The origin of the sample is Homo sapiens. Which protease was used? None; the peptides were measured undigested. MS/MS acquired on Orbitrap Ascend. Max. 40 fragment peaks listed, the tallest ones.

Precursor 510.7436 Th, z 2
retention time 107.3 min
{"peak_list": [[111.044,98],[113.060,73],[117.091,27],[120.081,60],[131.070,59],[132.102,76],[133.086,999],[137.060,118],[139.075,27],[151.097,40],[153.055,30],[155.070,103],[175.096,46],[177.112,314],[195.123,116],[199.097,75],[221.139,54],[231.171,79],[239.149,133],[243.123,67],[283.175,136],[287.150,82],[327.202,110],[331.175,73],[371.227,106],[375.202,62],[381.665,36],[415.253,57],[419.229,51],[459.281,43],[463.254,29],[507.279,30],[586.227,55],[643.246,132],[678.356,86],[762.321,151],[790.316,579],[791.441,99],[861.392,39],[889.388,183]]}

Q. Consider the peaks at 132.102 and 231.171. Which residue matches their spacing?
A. Gap: 99.069 | Match: valine (V) | Residue mass: 99.068

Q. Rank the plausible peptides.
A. DHEGFGFVL
Confidence: high

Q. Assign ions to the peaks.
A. 120.081 is immonium F, 132.102 is y1, 231.171 is y2, 586.227 is b5, 643.246 is b6, 762.321 is a7, 790.316 is b7, 861.392 is a8, 889.388 is b8

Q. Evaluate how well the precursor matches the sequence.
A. m/z calculated: 510.7429. Resulting error: +1.4 ppm.

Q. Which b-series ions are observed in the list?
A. b5, b6, b7 and b8.

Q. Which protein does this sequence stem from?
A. SH3 and multiple ankyrin repeat domains protein 3 (SHANK3, Q9BYB0), residues 653 to 661.

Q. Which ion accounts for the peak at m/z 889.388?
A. Ion: b8. m/z: 889.388. Corresponds to the first 8 residues (DHEGFGFV), charge 1+.